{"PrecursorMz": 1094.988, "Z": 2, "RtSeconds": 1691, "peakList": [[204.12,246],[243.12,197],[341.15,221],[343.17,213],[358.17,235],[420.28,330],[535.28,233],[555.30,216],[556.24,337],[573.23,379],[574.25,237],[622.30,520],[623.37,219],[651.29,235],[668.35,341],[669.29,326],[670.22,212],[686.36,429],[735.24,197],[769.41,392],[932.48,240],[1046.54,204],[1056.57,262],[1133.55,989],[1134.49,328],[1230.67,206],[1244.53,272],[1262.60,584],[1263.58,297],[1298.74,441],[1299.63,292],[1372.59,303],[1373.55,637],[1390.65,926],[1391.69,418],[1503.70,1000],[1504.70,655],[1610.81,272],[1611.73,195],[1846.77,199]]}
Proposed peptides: {"NTQNDIIQESNYFSDSEGK": 0.99}
Modified residues: none | Chemical formula: C91H137N25O38 | Monoisotopic mass: 2187.9556 Da | Bond coverage: 12 of 18 | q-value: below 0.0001 | From protein: Uncharacterized protein (Nmar_1436, A9A3S0) | Organism: Nitrosopumilus maritimus | Measured neutral mass: 2187.961 Da | Residues whose order the peaks leave open: N1-D5, S16-E17, G18-K19
Peak assignments:
* 204.12 = y2
* 420.28 = y4
* 535.28 = y5
* 622.30 = y6
* 769.41 = y7
* 932.48 = y8
* 1046.54 = y9
* 1133.55 = y10
* 1262.60 = y11
* 1390.65 = y12
* 1503.70 = y13
* 573.23 = b5
* 686.36 = b6
* 1056.57 = b9
* 1244.53 = y11-H2O
* 555.30 = b5-H2O
* 556.24 = b5-NH3
* 668.35 = b6-H2O
* 623.37 = y6 13C
* 1134.49 = y10 13C
* 1263.58 = y11 13C
* 1391.69 = y12 13C
* 1504.70 = y13 13C

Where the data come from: The sample under study is from Nitrosopumilus maritimus SCM1. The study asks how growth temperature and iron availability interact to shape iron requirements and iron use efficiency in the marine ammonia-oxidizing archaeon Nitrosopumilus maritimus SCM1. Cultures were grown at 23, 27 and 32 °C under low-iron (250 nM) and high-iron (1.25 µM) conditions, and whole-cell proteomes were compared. Conditions of this sample: strain: SCM1; material: whole cells; medium: trace metal clean medium with 1 mM ammonia. The proteins underwent trypsin digestion. Note that the instrument was Orbitrap Fusion. MS2 resolution: low (0.5 m/z tolerance).